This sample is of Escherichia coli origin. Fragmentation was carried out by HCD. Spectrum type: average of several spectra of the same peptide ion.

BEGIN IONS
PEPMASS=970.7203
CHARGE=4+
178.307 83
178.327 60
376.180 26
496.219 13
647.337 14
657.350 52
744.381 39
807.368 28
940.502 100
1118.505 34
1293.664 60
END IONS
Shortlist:
  QMASLFEPDVPEVVSGEDVTQAEQPQQPVSPAINDK (60%)
  other (40%)
Peak assignments: y3 = 376.180, y12++ = 647.337, y6 = 657.350, y7 = 744.381, b7 = 807.368, y9 = 940.502, b10 = 1118.505, y12 = 1293.664